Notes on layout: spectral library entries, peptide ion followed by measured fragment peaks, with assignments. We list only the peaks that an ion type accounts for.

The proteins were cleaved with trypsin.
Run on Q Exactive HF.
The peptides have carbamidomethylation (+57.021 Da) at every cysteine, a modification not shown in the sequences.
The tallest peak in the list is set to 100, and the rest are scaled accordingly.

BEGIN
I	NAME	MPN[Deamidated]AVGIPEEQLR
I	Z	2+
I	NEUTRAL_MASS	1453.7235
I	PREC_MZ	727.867
       MZ INTENSITY       Ion
-----------------------------
  101.071        16    imm(Q)
  102.055        17    imm(E)
  104.053        29    imm(M)
  175.119        30        y1
  228.134        15 internal AVG
  284.124        52 internal PN[Deamidated]A
  344.127        21        b3
  383.192        21 internal PN[Deamidated]AV
  387.169         9        a4
  397.208        23 internal GIPE
  415.164        24        b4
  440.215         9 internal PN[Deamidated]AVG
  771.399       100        y6
  884.484         9        y7
  941.505        77        y8
 1040.574        20        y9
 1111.610        11       y10
 1226.638        13       y11
END
Estimated confidence: confident, 99%

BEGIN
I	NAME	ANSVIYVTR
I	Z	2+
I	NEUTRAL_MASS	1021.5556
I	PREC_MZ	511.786
       MZ INTENSITY       Ion
-----------------------------
   72.081        37    imm(V)
   86.097       100  imm(L/I)
  136.076        38    imm(Y)
  169.061        16    b2-NH3
  175.119        17        y1
  186.087        29        b2
  249.160         7 internal IY-CO
  255.109        25    b3-H2O
  259.140         4    y2-NH3
  273.119        13        b3
  276.167         6        y2
  277.154         6 internal IY
  354.177         7    b4-H2O
  375.234         9        y3
  468.244         2    b5-NH3
  502.775         2   p-H2O++
  538.298        34        y4
  651.382        49        y5
  750.449        12        y6
  837.482        19        y7
END
Estimated confidence: confident, 99%